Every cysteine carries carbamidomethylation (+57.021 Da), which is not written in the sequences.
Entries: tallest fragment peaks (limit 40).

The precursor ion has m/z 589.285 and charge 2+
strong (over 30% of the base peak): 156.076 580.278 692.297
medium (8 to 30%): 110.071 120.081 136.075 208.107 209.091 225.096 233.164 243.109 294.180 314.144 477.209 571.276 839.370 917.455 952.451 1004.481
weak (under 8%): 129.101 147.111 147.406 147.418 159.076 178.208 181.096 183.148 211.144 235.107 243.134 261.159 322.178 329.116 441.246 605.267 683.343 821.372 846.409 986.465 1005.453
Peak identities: 110.071 -> H immonium | 120.081 -> F immonium | 136.075 -> Y immonium | 156.076 -> y1 | 159.076 -> AS internal | 183.148 -> PI-CO internal | 208.107 -> b2-H2O | 209.091 -> b2-NH3 | 211.144 -> PI internal | 225.096 -> y2-H2O | 233.164 -> IF-CO internal | 235.107 -> FS internal | 243.109 -> y2 | 261.159 -> IF internal | 314.144 -> y3 | 322.178 -> b3-NH3 | 477.209 -> y4 | 580.278 -> p-H2O++ | 605.267 -> y5 | 683.343 -> b6-H2O | 692.297 -> y6 | 839.370 -> y7 | 846.409 -> b7-H2O | 917.455 -> b8-H2O | 952.451 -> y8 | 1004.481 -> b9-H2O
Peptide candidates:
  QPIFSQYASH, probability 0.99
Modified residues: none
Intensity explained: 85%
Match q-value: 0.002
Peptide ends: one end was not made by the enzyme
Order not shown by the fragments: Q1-P2

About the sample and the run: Run on Orbitrap Fusion ETD, fragmented with HCD. Source: synthetic peptides.